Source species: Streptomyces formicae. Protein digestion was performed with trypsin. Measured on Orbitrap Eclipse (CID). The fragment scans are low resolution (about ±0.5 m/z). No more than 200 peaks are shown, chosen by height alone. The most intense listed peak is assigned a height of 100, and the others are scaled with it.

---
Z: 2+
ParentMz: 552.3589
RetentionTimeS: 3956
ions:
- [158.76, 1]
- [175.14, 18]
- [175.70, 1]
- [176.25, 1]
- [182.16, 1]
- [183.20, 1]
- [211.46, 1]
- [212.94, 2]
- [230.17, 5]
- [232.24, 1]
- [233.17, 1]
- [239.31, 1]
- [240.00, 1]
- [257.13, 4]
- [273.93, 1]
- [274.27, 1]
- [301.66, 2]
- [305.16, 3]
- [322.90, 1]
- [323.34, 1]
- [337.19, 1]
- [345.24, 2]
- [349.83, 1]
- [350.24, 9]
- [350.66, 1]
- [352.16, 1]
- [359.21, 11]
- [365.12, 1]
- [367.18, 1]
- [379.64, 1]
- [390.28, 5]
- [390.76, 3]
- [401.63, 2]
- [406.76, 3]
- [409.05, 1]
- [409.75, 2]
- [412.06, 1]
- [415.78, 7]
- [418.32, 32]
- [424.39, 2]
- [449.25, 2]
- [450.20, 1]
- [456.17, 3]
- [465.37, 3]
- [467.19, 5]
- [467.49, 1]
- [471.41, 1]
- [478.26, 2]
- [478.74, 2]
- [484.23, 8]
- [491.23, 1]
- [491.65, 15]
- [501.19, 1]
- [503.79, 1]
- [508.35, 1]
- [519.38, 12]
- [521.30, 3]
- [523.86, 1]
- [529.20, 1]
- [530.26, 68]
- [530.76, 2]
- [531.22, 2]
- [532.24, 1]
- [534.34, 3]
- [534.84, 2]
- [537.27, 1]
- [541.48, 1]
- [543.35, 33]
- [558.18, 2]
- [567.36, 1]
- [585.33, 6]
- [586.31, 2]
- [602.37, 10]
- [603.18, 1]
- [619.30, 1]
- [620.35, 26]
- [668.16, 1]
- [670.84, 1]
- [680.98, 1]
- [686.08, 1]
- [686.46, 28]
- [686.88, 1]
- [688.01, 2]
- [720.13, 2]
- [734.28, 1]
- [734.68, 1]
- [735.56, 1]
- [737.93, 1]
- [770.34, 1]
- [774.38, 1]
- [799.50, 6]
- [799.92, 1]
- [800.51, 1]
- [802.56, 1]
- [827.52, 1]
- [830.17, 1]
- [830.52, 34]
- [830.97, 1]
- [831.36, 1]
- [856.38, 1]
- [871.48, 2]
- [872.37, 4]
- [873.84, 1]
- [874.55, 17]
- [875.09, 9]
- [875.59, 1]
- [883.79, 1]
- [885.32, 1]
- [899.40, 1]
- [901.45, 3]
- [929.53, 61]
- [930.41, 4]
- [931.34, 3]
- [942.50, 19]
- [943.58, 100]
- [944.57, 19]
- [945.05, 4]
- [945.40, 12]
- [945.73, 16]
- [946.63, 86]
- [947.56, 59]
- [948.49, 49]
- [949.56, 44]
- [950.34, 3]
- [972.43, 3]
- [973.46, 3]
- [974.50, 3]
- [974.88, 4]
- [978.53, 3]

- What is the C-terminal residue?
  Arginine, R.

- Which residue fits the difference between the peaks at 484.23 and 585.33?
  Here the gap is 101.10, a match for threonine (T) with its residue mass of 101.05.

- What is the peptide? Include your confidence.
  (tmtpro)-LTTPLVR
Posterior probability: 98%

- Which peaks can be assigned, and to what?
  175.14 is y1, 484.23 is y4, 585.33 is y5, 686.46 is y6, 418.32 is b1, 519.38 is b2, 620.35 is b3, 830.52 is b5, 929.53 is b6, 257.13 is y2-NH3, 602.37 is b3-H2O, 390.28 is a1, 543.35 is precursor-H2O++, 586.31 is y5 M+1, 603.18 is b3-H2O M+1, 930.41 is b6 M+1

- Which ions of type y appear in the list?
  y1, y4, y5 and y6.

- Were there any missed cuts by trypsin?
  None were missed.

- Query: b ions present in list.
  b1, b2, b3, b5 and b6.

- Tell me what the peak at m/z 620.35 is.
  m/z 620.35 is identified as b3, representing the first 3 residues (LTT), charge 1+.